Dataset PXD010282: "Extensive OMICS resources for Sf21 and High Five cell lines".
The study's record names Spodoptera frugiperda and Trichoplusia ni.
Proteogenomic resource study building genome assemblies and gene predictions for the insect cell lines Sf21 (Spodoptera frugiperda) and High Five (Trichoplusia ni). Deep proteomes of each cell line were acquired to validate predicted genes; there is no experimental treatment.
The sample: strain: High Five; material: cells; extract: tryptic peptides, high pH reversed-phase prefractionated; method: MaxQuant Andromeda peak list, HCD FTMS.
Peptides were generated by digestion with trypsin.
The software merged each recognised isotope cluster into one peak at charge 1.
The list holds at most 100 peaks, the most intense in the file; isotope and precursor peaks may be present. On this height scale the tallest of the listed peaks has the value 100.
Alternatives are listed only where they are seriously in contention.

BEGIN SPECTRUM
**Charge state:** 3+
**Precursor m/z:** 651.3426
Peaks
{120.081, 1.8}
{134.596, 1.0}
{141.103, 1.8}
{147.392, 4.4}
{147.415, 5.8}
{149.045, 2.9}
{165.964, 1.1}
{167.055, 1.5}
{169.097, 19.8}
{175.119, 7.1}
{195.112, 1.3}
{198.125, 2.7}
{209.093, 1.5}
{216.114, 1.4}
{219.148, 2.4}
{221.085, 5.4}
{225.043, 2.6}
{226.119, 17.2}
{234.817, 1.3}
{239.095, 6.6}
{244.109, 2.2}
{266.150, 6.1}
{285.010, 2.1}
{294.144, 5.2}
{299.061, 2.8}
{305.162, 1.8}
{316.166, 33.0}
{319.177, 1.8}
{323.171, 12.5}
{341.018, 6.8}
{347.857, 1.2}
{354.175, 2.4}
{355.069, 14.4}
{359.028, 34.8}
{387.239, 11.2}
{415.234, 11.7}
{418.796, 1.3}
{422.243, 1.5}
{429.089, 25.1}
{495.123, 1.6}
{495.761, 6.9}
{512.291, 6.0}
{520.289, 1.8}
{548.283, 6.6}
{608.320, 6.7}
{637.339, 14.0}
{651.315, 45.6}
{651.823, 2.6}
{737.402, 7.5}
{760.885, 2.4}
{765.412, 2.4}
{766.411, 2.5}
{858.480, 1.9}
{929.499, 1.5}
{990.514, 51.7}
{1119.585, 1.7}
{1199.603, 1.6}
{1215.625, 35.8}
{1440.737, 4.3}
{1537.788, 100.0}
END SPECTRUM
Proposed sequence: PAFVPPQPQPQQPHIDR
Confidence in the match: confident
Elemental formula: C89H134N26O24 | Matched intensity: 65% | Protein: BAG domain-containing protein Samui isoform X1 (LOC113494748, A0A7E5VL35) | Protein positions: 240-256 | Taxon: Trichoplusia ni | Measured neutral mass: 1951.006 Da
Fragment ions:
120.08: immonium F
141.10: a2
169.10: b2
175.12: y1
195.11: internal PP
198.13: internal PQ-CO
226.12: internal PQ
316.17: b3
319.18: y5++
323.17: internal PPQ
354.18: internal QPQ
387.24: a4
415.23: b4
422.24: internal VPPQ
495.76: y8++
512.29: b5
548.28: internal PPQPQ
608.32: y10++
637.34: y5
737.40: b7
760.89: y13-NH3++
765.41: y6
990.51: y8
1215.63: y10
1440.74: y12
1537.79: y13